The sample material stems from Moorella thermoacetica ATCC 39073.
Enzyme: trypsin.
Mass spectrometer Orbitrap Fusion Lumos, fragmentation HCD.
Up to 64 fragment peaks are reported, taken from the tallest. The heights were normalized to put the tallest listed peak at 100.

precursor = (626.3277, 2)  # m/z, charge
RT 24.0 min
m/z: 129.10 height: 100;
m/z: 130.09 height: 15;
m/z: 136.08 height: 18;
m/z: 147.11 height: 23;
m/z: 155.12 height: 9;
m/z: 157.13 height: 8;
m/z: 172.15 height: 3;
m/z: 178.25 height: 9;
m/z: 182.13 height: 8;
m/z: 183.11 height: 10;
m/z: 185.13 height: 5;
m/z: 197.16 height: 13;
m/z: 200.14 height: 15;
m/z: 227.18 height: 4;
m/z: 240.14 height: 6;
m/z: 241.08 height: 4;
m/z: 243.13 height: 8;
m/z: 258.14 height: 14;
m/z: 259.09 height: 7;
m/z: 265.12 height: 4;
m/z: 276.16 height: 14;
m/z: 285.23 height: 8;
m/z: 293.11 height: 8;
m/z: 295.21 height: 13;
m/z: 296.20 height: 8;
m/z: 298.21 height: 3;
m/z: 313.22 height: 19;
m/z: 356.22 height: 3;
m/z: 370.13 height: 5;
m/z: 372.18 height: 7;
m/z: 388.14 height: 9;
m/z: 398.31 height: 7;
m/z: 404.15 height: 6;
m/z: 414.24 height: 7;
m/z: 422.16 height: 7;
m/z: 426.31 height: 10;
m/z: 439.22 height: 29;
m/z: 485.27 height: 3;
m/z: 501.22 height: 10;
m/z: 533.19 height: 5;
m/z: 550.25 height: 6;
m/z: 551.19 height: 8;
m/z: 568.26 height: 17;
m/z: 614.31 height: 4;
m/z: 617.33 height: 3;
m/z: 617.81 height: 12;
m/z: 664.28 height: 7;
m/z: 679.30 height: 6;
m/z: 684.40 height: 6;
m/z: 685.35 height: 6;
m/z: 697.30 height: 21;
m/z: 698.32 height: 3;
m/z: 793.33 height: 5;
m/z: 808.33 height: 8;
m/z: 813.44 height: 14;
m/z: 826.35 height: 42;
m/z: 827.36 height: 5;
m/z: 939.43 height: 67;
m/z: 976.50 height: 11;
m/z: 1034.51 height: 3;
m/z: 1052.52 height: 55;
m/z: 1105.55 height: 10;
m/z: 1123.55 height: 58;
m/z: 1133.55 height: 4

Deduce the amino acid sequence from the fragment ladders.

At charge 2+, a precursor m/z of 626.3277 gives a neutral mass of 1250.641 Da.

Series: y; read from: C-terminus; start: water plus a proton (19.018):
y1 147.11: +128.09 = K
y2 276.16: +129.05 = E
y3 439.22: +163.06 = Y
y4 568.26: +129.04 = E
y5 697.30: +129.04 = E
y6 826.35: +129.05 = E
y7 939.43: +113.08 = L/I
y8 1052.52: +113.09 = L/I
y9 1123.55: +71.03 = A
Step from the final y ion to the whole peptide (MH+): 128.10 = K

Stepping through the b ions from the N-terminus, beginning from a proton (1.007):
b2 200.14: +199.13 = a gap consistent with A + K
b3 313.22: +113.08 = L/I
b4 426.31: +113.09 = L/I
b6 684.40: +258.09 = perhaps E + E
b7 813.44: +129.04 = E
b8 976.50: +163.06 = Y
b9 1105.55: +129.05 = E
From the final b ion to the full peptide (MH+, water subtracted): 128.09 = K

With a calculated mass of 1250.639 Da, KAILEEEYEK is the matched peptide. Caveat: nothing in these steps tells L from I.

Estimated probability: 0.99
Ion assignments:
129.10,y(1)-H2O
130.09,y(1)-NH3
136.08,Y immonium
147.11,y(1)
157.13,int AI-CO
172.15,a(2)
182.13,b(2)-H2O
183.11,b(2)-NH3
185.13,int AI
200.14,b(2)
227.18,int IL
241.08,int EE-H2O
243.13,int LE
258.14,y(2)-H2O
259.09,int EE
265.12,int EY-CO
276.16,y(2)
285.23,a(3)
293.11,int EY
295.21,b(3)-H2O
296.20,b(3)-NH3
298.21,int AIL
313.22,b(3)
356.22,int ILE
370.13,int EEE-H2O
372.18,int LEE
388.14,int EEE
398.31,a(4)
404.15,int EEY-H2O
422.16,int EEY
426.31,b(4)
439.22,y(3)
501.22,int LEEE
550.25,y(4)-H2O
568.26,y(4)
617.33,p-H2O(2+)
617.81,p-NH3(2+)
679.30,y(5)-H2O
684.40,b(6)
697.30,y(5)
808.33,y(6)-H2O
813.44,b(7)
826.35,y(6)
939.43,y(7)
976.50,b(8)
1034.51,y(8)-H2O
1052.52,y(8)
1105.55,b(9)
1123.55,y(9)